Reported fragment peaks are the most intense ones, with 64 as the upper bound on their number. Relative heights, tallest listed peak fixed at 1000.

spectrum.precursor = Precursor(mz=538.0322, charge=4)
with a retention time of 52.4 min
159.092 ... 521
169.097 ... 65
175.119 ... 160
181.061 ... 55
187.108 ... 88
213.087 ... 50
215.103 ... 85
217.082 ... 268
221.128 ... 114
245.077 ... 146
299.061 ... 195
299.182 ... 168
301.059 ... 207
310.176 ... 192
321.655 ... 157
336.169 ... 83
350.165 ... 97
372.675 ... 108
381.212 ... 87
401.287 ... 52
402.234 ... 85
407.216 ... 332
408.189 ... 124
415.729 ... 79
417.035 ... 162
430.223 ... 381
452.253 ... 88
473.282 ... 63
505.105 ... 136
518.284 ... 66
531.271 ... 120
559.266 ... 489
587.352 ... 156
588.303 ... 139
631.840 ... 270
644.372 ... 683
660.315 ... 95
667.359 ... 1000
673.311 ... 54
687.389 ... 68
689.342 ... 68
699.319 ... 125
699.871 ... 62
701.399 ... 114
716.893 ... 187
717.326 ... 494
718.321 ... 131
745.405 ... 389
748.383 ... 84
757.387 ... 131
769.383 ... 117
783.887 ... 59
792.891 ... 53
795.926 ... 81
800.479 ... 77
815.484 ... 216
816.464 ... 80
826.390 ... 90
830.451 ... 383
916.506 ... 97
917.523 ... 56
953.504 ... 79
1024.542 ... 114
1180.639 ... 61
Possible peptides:
- RAAMETGVATRPLDDIAAYK, 0.99
Modifications: none; Error: -0.0 ppm; Neutral mass: 2148.100 Da; Specificity: one end was not made by the enzyme; Order taken from the database: R1-A3, T10-D15, Y19-K20
Peaks accounted for: 299.18 -> b_3; 310.18 -> y_2; 321.66 -> b_6-H2O^2; 350.17 -> b_7-H2O^2; 381.21 -> y_3; 430.22 -> b_4; 452.25 -> y_4; 531.27 -> a_5; 559.27 -> b_5; 631.84 -> y_11^2; 660.32 -> b_6; 667.36 -> y_12^2; 699.32 -> b_7-H2O; 716.89 -> y_13^2; 745.41 -> y_14^2; 783.89 -> b_15-H2O^2; 792.89 -> b_15^2; 795.93 -> y_15^2

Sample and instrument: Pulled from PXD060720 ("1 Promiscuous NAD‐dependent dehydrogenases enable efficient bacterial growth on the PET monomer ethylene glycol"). Species: Paracoccus denitrificans SD1. The proteins were cleaved with trypsin. Acquisition details: instrument Orbitrap Exploris 480, fragmentation HCD.